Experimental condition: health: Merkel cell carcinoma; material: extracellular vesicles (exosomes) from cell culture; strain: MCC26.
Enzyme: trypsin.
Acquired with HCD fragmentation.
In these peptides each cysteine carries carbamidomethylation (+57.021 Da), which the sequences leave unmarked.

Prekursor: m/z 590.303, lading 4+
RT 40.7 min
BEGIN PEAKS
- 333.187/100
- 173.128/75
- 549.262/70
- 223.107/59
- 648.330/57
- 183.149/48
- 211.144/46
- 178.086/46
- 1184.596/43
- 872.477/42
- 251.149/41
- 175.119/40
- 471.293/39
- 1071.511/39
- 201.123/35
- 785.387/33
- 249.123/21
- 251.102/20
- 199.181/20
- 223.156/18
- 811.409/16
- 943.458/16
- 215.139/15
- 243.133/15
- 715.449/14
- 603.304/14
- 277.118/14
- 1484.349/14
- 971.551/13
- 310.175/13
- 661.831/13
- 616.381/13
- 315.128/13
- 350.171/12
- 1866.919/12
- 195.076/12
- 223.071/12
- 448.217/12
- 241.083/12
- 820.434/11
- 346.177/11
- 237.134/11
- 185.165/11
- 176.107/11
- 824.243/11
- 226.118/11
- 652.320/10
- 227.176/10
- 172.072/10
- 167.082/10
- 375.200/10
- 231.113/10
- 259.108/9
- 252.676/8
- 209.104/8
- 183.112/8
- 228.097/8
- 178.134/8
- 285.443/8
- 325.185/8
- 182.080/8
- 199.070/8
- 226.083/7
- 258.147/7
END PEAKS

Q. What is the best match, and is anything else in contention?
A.
1) YSILENGFLHIQSAHVTDTGR - secure

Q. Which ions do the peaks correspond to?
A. 333.187 -> y(3) | 549.262 -> y(5) | 223.107 -> a(2) | 648.330 -> y(6) | 1184.596 -> y(11) | 175.119 -> y(1) | 1071.511 -> y(10) | 785.387 -> y(7) | 251.102 -> b(2) | 811.409 -> y(15)-NH3^2 | 943.458 -> y(9) | 448.217 -> y(4) | 346.177 -> b(3)-H2O

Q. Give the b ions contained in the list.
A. b2.